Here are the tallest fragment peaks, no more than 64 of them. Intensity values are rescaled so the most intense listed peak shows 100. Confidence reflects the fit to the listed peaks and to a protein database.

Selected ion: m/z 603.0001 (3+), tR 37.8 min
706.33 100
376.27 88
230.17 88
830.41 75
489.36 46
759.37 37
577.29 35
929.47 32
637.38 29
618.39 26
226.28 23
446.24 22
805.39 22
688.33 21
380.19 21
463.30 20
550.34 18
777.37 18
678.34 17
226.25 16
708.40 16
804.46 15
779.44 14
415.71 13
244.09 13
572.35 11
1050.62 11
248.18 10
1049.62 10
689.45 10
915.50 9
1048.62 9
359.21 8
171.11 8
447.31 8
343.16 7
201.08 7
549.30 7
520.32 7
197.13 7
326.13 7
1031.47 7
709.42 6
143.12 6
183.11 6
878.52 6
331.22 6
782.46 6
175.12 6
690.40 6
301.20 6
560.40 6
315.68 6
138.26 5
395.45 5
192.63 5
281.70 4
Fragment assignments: 376.27 [y1+ +K(tmt)], 463.30 [y2+ +S], 550.34 [y3+ +S], 637.38 [y4+ +S], 708.40 [y5+ +A], 779.44 [y6+ +A], 878.52 [y7+ +V], 1048.62 [y9+ +AV], 301.20 [b1+ +(tmt)-A], 688.33 [b4+ +EEE], 759.37 [b5+ +A], 830.41 [b6+ +A], 929.47 [b7+ +V], 690.40 [y5-H2O+], 230.17 [tag ion], 1049.62 [y9+ 13C], 1050.62 [y9+ 13C2]
Call: (tmt)-AEEEAAVVAASSSK(tmt) (99%)
Calculated mass: 1805.9777 Da | Matched intensity: 46% | Backbone bonds with an ion: 11 of 13 | Source protein: Trinucleotide repeat-containing gene 18 protein (TNRC18, O15417) | Organism: Homo sapiens | Residues the ladder does not order: none

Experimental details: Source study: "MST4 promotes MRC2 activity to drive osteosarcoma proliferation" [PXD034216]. The sample derives from Homo sapiens. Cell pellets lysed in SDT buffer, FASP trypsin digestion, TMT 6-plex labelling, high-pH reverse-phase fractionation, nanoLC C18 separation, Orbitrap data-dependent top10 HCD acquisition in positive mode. Sample conditions: strain: SaOS-2; material: osteosarcoma cells; tmt mix: MST4 overexpression and empty vector control, three replicates each. Digestion: trypsin. Instrument used: Orbitrap Fusion. Fragmentation used: HCD.